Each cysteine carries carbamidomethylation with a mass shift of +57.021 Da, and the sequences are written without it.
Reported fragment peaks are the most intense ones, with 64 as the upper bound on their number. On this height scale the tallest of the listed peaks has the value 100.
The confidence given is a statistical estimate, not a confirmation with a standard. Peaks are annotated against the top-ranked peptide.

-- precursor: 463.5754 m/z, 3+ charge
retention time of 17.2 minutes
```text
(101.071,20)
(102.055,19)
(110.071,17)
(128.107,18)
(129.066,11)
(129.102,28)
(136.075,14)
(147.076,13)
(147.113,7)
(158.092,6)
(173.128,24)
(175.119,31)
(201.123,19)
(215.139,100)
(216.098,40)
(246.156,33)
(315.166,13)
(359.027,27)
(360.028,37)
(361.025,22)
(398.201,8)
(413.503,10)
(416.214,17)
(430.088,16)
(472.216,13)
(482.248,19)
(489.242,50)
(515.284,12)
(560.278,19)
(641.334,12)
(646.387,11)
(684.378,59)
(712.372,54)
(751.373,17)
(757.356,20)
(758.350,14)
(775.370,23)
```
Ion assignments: 489.242 [y4] | 246.156 [y2] | 175.119 [y1] | 173.128 [a2] | 775.370 [y7] | 757.356 [y7-18] | 101.071 [imm Q] | 560.278 [y5] | 201.123 [b2] | 102.055 [imm E] | 416.214 [b4] | 315.166 [int. SQV] | 472.216 [y4-17] | 515.284 [b5] | 398.201 [b4-18] | 158.092 [y1-17]
Best hit: VTSQVVNTANEAR [near certain, 99%]
Modified residues: none; Molecular formula: C56H97N19O22; Theoretical neutral mass: 1387.7056 Da; Matched intensity: 37%; Bonds covered: 8 of 12; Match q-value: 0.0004; Observed mass: 1387.704 Da; Peptide ends: one end was not made by the enzyme; Order not fixed by the main ion series: V1-T2, S3-Q4, N7-T8, N10-E11

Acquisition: Source species: Homo sapiens. Quantitative label-free proteomics of neutrophil extracellular trap (NET) proteins released by ultra-pure neutrophils stimulated with PMA (NOX2-dependent) or the calcium ionophore A23187 (NOX2-independent) for 4 h. These runs hold NETs from three healthy donors, each stimulated with both agonists; the wider study also compares rheumatoid arthritis and lupus neutrophils. Experimental condition: material: neutrophil extracellular trap proteins (nuclease-released); treatment: PMA (phorbol 12-myristate 13-acetate); dose: 50 nM; time: 4 h stimulation; medium: RPMI 1640 with 2% human AB serum. Proteins were cut into peptides with trypsin. Data acquired on Q Exactive.